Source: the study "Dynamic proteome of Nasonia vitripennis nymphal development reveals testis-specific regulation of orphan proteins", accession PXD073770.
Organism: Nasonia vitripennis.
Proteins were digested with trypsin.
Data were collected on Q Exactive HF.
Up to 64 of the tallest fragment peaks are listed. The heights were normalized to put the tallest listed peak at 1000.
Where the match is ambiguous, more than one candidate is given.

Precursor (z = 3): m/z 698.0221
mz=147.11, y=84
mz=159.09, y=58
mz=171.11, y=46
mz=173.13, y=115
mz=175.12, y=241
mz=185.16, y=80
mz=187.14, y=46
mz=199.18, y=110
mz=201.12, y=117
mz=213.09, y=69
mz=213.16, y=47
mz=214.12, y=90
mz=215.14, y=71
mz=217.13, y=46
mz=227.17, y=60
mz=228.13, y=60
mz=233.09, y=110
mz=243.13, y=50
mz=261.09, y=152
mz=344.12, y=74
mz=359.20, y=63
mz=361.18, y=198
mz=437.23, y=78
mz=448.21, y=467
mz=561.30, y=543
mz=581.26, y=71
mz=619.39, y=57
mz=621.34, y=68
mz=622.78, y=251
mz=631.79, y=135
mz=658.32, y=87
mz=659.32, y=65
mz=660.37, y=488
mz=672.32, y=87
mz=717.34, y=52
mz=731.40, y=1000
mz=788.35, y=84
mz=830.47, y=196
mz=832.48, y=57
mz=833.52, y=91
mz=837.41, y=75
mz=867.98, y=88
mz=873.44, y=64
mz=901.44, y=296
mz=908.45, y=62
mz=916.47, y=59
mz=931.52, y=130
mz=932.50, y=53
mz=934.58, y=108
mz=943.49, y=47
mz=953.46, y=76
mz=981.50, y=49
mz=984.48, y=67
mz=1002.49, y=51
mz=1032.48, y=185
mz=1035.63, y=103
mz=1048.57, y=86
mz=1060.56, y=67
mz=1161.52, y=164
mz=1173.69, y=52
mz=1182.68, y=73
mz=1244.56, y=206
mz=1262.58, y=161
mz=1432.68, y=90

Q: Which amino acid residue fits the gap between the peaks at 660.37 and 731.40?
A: The peaks are 71.03 apart, matching alanine (A) with residue mass 71.04.

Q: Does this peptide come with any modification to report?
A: No modification to report.

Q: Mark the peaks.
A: y1 +R at 175.12, y3 +GE at 361.18, y4 +S at 448.21, y5 +L at 561.30, y6 +V at 660.37, y7 +A at 731.40, y8 +V at 830.47, y9 +T at 931.52, y10 +E at 1060.56, y16^2+ at 916.47, b2 +ME at 261.09, b5 +ELR at 659.32, b6 +E at 788.35, b7 +I at 901.44, b8 +M at 1032.48, b9 +E at 1161.52, b9^2+ at 581.26, b10 +T at 1262.58, b10^2+ at 631.79, b12 +VA at 1432.68, b10-H2O at 1244.56, b10-H2O^2+ at 622.78, b11-H2O^2+ at 672.32, a2 at 233.09, a7 at 873.44, int VA at 171.11, int TV-CO at 173.13, int VL-CO at 185.16, int TV at 201.12, int VL at 213.16, int EL-CO at 215.14, int EL at 243.13

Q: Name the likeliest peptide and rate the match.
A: MEELREIMETVAVLSGER
Match probability: 0.99

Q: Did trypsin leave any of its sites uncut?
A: 1, namely after R5.

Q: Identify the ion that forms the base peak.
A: The peak at m/z 731.40 is assigned to y7, which represents the last 7 residues (AVLSGER), charge 1+.

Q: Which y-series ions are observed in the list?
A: y1, y3, y4, y5, y6, y7, y8, y9, y10 and y16.